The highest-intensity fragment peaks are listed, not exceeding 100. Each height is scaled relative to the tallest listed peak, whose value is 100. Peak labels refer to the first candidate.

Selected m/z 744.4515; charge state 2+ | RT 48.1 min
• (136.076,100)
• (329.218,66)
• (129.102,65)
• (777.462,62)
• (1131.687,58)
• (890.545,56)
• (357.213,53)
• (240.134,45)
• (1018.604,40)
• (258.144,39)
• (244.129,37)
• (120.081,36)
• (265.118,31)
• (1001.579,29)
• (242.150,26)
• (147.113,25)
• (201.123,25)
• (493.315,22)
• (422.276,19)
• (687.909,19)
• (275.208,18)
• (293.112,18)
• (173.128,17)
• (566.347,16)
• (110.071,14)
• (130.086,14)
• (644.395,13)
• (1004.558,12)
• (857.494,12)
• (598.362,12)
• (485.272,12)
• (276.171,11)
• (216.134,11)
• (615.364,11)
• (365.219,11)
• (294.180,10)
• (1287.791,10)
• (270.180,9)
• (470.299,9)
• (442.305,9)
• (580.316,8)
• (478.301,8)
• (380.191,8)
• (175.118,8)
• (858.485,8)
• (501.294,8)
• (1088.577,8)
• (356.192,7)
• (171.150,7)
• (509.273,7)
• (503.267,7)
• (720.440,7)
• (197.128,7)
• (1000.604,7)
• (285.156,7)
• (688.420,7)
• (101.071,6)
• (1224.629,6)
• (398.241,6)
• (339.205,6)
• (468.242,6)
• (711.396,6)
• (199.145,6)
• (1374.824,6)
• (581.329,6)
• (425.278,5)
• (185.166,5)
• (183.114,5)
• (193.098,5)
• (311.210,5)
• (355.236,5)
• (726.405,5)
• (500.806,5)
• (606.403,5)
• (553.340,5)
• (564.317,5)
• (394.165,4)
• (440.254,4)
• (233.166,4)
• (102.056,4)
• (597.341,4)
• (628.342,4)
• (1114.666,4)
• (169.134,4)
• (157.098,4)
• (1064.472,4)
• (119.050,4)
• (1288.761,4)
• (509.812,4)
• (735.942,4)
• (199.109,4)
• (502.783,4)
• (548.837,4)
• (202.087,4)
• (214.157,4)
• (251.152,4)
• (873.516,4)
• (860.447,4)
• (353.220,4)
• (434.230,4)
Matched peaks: 147.11 y1; 275.21 y2; 422.28 y3; 493.32 y4; 606.40 y5; 720.44 y6; 777.46 y7; 890.55 y8; 1018.60 y9; 1131.69 y10; 566.35 y10^2; 1287.79 y12; 644.40 y12^2; 1374.82 y13; 687.91 y13^2; 201.12 b2; 258.14 b3; 357.21 b4; 470.30 b5; 598.36 b6; 129.10 y1-H2O; 130.09 y1-NH3; 873.52 y8-NH3; 1001.58 y9-NH3; 501.29 y9-NH3^2; 1114.67 y10-NH3; 183.11 b2-H2O; 240.13 b3-H2O; 339.21 b4-H2O; 581.33 b6-NH3; 173.13 a2; 329.22 a4; 442.31 a5; 735.94 parent-NH3^2; 157.10 GV internal; 214.16 LQ-CO internal; 242.15 LQ internal; 244.13 SGV internal; 270.18 GVL internal; 276.17 FK internal; 285.16 LGN internal; 355.24 LQL internal; 356.19 GNIA internal; 398.24 GVLQ internal; 101.07 Imm-Q; 120.08 Imm-F
Assignment: ISGVLQLGNIAFKK
Assignment confidence: secure, 99%
PTMs: none
Theoretical neutral mass: 1486.8871 Da
Precursor error: +0.9 ppm
Matched intensity: 67%
Backbone bonds with an ion: 13 of 13
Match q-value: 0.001
Protein: Myosin-9 (Myh9, Q8VDD5)
Measured neutral mass: 1486.888 Da
Termini: one end was not made by the enzyme
Order not fixed by the main ion series: none

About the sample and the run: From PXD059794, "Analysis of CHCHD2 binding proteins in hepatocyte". Sample from Mus musculus. Experimental condition: material: primary hepatocytes; genotype: overexpression of human CHCHD2 (adenovirus); extract: co-immunoprecipitation eluate. For digestion, trypsin was used. Acquired on Q Exactive HF.